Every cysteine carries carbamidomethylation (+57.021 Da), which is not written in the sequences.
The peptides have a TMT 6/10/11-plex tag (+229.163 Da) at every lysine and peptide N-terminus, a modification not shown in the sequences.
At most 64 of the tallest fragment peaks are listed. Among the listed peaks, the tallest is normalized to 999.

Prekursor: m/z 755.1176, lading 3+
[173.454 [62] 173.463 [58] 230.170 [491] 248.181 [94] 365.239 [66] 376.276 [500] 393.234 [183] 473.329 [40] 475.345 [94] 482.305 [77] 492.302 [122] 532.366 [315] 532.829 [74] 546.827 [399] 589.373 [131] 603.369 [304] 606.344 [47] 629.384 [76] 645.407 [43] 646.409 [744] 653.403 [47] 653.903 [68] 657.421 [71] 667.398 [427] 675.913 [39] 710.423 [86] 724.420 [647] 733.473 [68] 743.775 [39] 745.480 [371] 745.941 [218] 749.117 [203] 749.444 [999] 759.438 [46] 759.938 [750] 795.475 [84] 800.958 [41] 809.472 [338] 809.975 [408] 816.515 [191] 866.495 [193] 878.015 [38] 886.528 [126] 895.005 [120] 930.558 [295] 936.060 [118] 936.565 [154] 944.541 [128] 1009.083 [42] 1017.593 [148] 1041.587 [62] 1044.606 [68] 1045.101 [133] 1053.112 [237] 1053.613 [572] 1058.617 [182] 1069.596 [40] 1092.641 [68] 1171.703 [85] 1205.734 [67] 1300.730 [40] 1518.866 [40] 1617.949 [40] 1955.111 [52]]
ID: YVNKEIQNAVNGVK, probability 0.99
Modified residues: only the fixed ones
Elemental formula: C93[13C]12H174N23[15N]3O28
Calculated monoisotopic mass: 2262.3305 Da
Precursor mass error: +0.2 ppm
Matched intensity: 79%
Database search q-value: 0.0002
Protein match: Clusterin (CLU, P10909)
Protein's organism: Homo sapiens
Neutral mass: 2262.331 Da
Interpreted peaks: 230.17 (tag ion), 365.24 (a1), 376.28 (y1), 393.23 (b1), 475.35 (y2), 482.31 (b4(2+)), 492.30 (b2), 532.37 (y3), 546.83 (b5(2+)), 603.37 (b6(2+)), 606.34 (b3), 629.38 (y4-17), 646.41 (y4), 667.40 (b7(2+)), 724.42 (b8(2+)), 745.48 (y5), 749.12 (precursor-18(3+)), 749.44 (precursor-17(3+)), 759.94 (b9(2+)), 800.96 (b10-17(2+)), 809.47 (b10(2+)), 809.98 (b10(2+) isotope), 816.52 (y6), 866.50 (b11(2+)), 878.02 (y12-17(2+)), 886.53 (y12(2+)), 895.01 (b12(2+)), 930.56 (y7), 936.06 (y13(2+)), 936.57 (y13(2+) isotope), 944.54 (b13(2+)), 1041.59 (y8-17), 1058.62 (y8), 1092.64 (b5), 1171.70 (y9), 1205.73 (b6), 1518.87 (b9), 1617.95 (b10)

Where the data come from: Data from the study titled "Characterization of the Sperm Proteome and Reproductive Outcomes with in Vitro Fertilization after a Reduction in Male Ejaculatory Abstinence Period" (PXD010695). Source species: Homo sapiens. Sample details: material: sperm from semen; clinical group: normal. The proteins had been digested by trypsin. MS2 spectra: HCD, acquired on Orbitrap Fusion.